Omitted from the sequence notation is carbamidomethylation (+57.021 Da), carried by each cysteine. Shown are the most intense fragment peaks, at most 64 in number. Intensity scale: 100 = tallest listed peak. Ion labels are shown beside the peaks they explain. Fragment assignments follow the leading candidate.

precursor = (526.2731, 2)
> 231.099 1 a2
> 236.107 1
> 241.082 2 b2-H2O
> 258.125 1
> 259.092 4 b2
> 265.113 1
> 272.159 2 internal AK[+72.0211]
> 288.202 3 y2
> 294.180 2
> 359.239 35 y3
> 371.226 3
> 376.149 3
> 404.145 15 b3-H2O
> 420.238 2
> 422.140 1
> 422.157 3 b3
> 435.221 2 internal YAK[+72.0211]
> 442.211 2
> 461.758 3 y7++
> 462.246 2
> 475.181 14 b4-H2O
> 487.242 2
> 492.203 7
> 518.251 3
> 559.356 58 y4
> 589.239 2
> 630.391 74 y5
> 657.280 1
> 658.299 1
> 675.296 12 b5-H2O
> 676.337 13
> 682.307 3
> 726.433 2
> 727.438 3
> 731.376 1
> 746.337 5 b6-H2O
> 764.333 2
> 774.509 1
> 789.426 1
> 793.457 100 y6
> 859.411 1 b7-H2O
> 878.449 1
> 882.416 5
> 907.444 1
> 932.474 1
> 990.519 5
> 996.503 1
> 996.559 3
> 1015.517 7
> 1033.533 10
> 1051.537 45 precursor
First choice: EEYAK[+72.0211]ALR (fairly high, 90%)
Mods: lactylation on K5 | Molecular formula: C46H74N12O16 | Calculated monoisotopic mass: 1050.5346 Da | Backbone bonds with an ion: 6 of 7 | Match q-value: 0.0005 | Protein match: Enoyl-CoA delta isomerase 3, peroxisomal (Eci3, Q78JN3) | Protein's organism: Mus musculus | Residues whose order the peaks leave open: L7-R8

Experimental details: Source organism: Mus musculus. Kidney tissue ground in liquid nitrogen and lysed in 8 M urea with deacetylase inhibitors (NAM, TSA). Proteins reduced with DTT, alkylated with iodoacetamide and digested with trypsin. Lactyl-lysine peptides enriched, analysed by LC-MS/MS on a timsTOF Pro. Sample details: material: kidney. Protein cleavage by trypsin. Recorded on timsTOF Pro. Fragment m/z values are singly charged equivalents where a charge could be assigned, and as recorded otherwise.